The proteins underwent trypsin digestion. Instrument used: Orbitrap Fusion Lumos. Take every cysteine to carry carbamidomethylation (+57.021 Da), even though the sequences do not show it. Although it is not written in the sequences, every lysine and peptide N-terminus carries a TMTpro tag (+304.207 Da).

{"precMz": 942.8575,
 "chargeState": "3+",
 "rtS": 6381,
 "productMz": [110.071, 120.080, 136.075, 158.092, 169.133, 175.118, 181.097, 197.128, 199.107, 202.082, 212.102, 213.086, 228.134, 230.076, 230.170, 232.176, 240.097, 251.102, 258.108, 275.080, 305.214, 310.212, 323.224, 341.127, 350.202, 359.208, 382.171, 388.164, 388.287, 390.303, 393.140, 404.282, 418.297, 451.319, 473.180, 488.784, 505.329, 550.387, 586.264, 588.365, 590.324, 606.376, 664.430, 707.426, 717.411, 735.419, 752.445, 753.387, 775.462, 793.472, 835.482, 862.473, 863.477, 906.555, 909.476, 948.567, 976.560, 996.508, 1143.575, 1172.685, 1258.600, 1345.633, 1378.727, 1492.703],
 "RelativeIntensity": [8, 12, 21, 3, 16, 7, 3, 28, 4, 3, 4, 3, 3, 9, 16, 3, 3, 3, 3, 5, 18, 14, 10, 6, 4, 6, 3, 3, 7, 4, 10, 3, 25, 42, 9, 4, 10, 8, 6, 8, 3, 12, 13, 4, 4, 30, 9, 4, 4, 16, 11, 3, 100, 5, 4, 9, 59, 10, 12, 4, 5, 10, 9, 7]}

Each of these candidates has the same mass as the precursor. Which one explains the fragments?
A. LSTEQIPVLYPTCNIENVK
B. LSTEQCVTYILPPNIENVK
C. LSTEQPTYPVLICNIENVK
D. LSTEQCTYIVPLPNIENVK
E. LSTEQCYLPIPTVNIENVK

A

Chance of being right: 0.99
Assigned peaks: [(136.075, "Imm-Y"), (169.133, "internal PV-CO"), (181.097, "internal PT-H2O"), (197.128, "internal PV"), (199.107, "internal PT"), (228.134, "internal NI"), (240.097, "internal EQ-H2O"), (258.108, "internal EQ"), (275.080, "internal CN"), (305.214, "intact tag"), (310.212, "internal IPV"), (388.164, "internal CNI"), (390.303, "a1"), (418.297, "b1"), (451.319, "y1"), (473.180, "internal PTCN"), (505.329, "b2"), (550.387, "y2"), (586.264, "internal PTCNI"), (588.365, "b3-H2O"), (606.376, "b3"), (664.430, "y3"), (707.426, "a4"), (717.411, "b4-H2O"), (735.419, "b4"), (775.462, "y4-H2O"), (793.472, "y4"), (835.482, "a5"), (863.477, "b5"), (906.555, "y5"), (948.567, "a6"), (976.560, "b6"), (1172.685, "b8"), (1378.727, "y9")]